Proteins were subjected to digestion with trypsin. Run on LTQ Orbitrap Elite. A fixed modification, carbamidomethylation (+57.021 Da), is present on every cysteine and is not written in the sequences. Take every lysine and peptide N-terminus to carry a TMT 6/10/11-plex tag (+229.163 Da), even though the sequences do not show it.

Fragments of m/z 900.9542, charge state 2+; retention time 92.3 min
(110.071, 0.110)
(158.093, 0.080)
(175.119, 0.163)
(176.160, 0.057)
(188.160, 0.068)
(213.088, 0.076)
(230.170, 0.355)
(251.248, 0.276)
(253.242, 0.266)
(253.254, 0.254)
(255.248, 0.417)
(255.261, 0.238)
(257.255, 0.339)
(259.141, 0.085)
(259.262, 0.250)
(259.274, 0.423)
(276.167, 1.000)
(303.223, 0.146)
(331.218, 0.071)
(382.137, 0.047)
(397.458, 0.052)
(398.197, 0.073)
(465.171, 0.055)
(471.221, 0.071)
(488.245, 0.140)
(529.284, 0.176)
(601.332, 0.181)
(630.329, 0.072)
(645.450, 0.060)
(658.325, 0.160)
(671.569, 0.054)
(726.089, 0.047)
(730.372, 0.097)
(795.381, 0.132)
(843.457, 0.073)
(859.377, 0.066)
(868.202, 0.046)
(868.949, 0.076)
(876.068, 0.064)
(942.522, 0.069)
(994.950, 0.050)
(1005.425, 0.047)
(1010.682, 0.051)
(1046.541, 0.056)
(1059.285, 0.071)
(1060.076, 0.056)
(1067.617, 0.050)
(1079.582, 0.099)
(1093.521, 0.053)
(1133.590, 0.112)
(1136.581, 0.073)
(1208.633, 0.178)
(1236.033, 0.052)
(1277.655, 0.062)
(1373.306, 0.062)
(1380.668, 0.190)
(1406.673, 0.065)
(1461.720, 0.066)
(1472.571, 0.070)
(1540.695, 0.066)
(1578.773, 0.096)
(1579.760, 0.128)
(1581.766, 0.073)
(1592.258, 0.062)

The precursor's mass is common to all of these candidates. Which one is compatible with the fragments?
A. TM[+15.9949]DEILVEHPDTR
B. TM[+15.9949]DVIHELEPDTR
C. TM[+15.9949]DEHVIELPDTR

C. The matched b and y ions number 6 for A, 6 for B and 11 for C.

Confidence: 0.99
Assigned peaks: Imm-H 110.07, y1-NH3 158.09, y1 175.12, whole tag 230.17, y2-NH3 259.14, y2 276.17, a1 303.22, b1 331.22, int DEH 382.14, y4-NH3 471.22, y4 488.25, b3-CH4SO 529.28, y5 601.33, b4-CH4SO 658.33, y6 730.37, b5-CH4SO 795.38, y7 843.46, b5 859.38, prec-CH4SO++ 868.95, y8 942.52, y9 1079.58, b8-CH4SO 1136.58, y10 1208.63